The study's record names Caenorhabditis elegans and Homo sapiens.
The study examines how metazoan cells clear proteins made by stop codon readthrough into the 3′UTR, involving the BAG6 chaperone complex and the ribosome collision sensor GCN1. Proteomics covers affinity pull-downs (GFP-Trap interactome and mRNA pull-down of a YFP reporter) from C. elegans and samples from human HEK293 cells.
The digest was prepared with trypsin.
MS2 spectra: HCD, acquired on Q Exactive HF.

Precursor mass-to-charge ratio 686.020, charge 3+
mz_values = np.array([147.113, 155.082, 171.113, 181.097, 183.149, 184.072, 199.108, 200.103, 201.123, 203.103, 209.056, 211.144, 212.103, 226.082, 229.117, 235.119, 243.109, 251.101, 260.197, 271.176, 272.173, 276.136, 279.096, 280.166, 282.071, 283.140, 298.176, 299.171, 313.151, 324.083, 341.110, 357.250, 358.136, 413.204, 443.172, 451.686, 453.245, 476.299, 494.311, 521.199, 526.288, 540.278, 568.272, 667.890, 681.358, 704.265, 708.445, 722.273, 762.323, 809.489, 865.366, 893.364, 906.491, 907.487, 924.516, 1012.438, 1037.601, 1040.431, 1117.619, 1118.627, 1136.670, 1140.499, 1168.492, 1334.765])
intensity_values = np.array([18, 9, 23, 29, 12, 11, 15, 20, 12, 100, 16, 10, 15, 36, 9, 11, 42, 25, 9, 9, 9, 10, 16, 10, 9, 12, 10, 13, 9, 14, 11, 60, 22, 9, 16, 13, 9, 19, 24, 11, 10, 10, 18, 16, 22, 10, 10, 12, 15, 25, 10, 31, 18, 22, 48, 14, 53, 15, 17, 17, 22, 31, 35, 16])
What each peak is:
147.11: y1
260.20: y2
357.25: y3
494.31: y4
708.45: y6
809.49: y7
924.52: y8
1037.60: y9
1136.67: y10
1334.77: y12
667.89: y12++
243.11: b2
358.14: b3
521.20: b4
722.27: b6
476.30: y4-H2O
226.08: b2-NH3
341.11: b3-NH3
704.27: b6-H2O
280.17: PTV-H2O internal
298.18: PTV internal
313.15: NPT internal
453.25: TTLH internal
526.29: PTVID internal
Top candidate: NQDYSNPTVIDTTLHPLK
Confidence: 99%
Mods: none
Chemical formula: C90H142N24O31
Backbone bonds with an ion: 13 of 17
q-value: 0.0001
Protein: Carboxypeptidase (ctsa-2, Q94269)
Species: Caenorhabditis elegans
Order taken from the database: N1-Q2, S5-N6, P7-T8, T13-L14